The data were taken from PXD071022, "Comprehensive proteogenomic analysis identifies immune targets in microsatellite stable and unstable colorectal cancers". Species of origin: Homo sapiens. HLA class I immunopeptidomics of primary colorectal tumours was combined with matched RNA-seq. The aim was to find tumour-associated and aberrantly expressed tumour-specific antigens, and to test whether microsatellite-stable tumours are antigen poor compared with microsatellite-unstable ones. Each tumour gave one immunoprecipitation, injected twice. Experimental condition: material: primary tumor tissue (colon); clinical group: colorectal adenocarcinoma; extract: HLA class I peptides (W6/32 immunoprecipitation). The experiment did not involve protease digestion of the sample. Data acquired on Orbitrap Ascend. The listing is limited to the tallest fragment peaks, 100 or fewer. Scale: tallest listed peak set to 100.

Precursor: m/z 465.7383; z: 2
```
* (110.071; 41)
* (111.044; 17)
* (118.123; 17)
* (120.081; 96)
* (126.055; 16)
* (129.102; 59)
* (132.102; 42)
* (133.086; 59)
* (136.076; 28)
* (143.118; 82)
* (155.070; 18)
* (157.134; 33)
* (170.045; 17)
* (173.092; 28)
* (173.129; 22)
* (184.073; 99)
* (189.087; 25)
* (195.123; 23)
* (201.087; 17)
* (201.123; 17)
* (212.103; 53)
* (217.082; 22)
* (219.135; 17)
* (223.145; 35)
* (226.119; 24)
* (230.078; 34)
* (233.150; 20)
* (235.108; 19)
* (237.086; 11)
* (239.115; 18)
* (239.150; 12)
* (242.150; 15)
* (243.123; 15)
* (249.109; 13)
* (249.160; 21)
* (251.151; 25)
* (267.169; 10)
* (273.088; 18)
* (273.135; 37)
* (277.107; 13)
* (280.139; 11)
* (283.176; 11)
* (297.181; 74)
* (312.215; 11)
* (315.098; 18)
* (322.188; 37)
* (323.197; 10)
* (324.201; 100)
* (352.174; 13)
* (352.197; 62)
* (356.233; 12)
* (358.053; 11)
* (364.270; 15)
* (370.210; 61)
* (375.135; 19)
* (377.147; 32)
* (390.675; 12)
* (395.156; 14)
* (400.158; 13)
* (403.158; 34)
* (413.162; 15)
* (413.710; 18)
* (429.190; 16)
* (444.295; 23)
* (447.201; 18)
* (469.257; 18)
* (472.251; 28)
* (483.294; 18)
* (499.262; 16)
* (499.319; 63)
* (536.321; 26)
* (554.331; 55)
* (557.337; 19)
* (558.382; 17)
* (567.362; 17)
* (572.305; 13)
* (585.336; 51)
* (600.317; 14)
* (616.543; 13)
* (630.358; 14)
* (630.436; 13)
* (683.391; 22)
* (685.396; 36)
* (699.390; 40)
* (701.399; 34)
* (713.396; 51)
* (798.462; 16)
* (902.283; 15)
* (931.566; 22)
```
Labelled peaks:
m/z 120.081: Imm-F
m/z 352.197: y3-H2O
m/z 370.210: y3
m/z 554.331: y5
m/z 132.102: y1
m/z 110.071: Imm-H
m/z 322.188: AIH internal
m/z 230.078: b2
m/z 701.399: y6
m/z 377.147: b3
m/z 536.321: y5-H2O
m/z 683.391: y6-H2O
m/z 233.150: y2
m/z 483.294: y4
m/z 469.257: FAIH internal
m/z 242.150: y4^2
Suggested sequence: NDFAIHTL 0.99
Modifications: none
Chemical formula: C42H63N11O13
Share of listed intensity explained: 25%
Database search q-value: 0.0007
Source protein: T-cell immunomodulatory protein (ITFG1, Q8TB96)
Residues: 422-429
Order not fixed by the main ion series: N1-D2